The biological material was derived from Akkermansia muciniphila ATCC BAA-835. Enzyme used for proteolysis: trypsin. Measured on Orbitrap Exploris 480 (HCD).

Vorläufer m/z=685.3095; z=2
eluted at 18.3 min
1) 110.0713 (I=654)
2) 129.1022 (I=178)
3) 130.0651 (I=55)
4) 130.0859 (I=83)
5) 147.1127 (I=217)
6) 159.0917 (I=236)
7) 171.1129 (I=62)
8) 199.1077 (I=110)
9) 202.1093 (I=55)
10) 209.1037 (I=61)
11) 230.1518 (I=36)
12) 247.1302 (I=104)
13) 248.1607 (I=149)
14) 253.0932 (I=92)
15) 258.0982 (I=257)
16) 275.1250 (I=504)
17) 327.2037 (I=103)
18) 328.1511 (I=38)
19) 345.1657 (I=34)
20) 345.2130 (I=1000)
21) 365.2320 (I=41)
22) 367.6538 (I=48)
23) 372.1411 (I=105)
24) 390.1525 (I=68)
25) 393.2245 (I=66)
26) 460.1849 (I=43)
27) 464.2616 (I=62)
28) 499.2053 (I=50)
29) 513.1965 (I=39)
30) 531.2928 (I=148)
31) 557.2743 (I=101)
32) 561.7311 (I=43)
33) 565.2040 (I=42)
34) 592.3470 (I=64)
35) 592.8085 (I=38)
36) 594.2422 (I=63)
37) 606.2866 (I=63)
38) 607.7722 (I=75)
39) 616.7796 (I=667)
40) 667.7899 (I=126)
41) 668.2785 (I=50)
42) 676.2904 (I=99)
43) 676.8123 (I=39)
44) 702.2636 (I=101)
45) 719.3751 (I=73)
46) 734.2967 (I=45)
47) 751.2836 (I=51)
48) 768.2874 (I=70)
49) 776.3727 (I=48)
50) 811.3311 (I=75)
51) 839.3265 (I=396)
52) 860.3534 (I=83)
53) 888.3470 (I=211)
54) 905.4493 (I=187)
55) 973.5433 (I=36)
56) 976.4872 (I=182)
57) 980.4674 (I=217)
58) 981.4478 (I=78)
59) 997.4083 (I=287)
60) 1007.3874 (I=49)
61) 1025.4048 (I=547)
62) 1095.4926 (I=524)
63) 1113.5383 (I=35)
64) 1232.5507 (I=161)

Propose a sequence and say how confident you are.
1. HHDGFC[+71.0371]AWPTK | 90%

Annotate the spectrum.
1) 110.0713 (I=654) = imm. H
2) 129.1022 (I=178) = y1-H2O
3) 130.0651 (I=55) = n/a
4) 130.0859 (I=83) = y1-NH3
5) 147.1127 (I=217) = y1
6) 159.0917 (I=236) = imm. W
7) 171.1129 (I=62) = internal-PT-CO
8) 199.1077 (I=110) = internal-PT
9) 202.1093 (I=55) = n/a
10) 209.1037 (I=61) = n/a
11) 230.1518 (I=36) = y2-H2O
12) 247.1302 (I=104) = a2
13) 248.1607 (I=149) = y2
14) 253.0932 (I=92) = internal-HD
15) 258.0982 (I=257) = n/a
16) 275.1250 (I=504) = b2
17) 327.2037 (I=103) = y3-H2O
18) 328.1511 (I=38) = n/a
19) 345.1657 (I=34) = n/a
20) 345.2130 (I=1000) = y3
21) 365.2320 (I=41) = n/a
22) 367.6538 (I=48) = n/a
23) 372.1411 (I=105) = b3-H2O
24) 390.1525 (I=68) = b3
25) 393.2245 (I=66) = n/a
26) 460.1849 (I=43) = n/a
27) 464.2616 (I=62) = n/a
28) 499.2053 (I=50) = n/a
29) 513.1965 (I=39) = n/a
30) 531.2928 (I=148) = y4
31) 557.2743 (I=101) = n/a
32) 561.7311 (I=43) = b9²⁺
33) 565.2040 (I=42) = n/a
34) 592.3470 (I=64) = n/a
35) 592.8085 (I=38) = n/a
36) 594.2422 (I=63) = b5
37) 606.2866 (I=63) = n/a
38) 607.7722 (I=75) = y10-H2O²⁺
39) 616.7796 (I=667) = y10²⁺
40) 667.7899 (I=126) = n/a
41) 668.2785 (I=50) = n/a
42) 676.2904 (I=99) = n/a
43) 676.8123 (I=39) = n/a
44) 702.2636 (I=101) = n/a
45) 719.3751 (I=73) = n/a
46) 734.2967 (I=45) = n/a
47) 751.2836 (I=51) = n/a
48) 768.2874 (I=70) = b6
49) 776.3727 (I=48) = y6
50) 811.3311 (I=75) = a7
51) 839.3265 (I=396) = b7
52) 860.3534 (I=83) = n/a
53) 888.3470 (I=211) = n/a
54) 905.4493 (I=187) = n/a
55) 973.5433 (I=36) = n/a
56) 976.4872 (I=182) = n/a
57) 980.4674 (I=217) = y8
58) 981.4478 (I=78) = n/a
59) 997.4083 (I=287) = a8
60) 1007.3874 (I=49) = b8-H2O
61) 1025.4048 (I=547) = b8
62) 1095.4926 (I=524) = y9
63) 1113.5383 (I=35) = n/a
64) 1232.5507 (I=161) = y10

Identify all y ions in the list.
y1, y2, y3, y4, y6, y8, y9 and y10.

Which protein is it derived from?
alpha-L-fucosidase (Amuc_0392, B2UNB9), residues 116 to 126.

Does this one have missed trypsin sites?
Zero missed sites.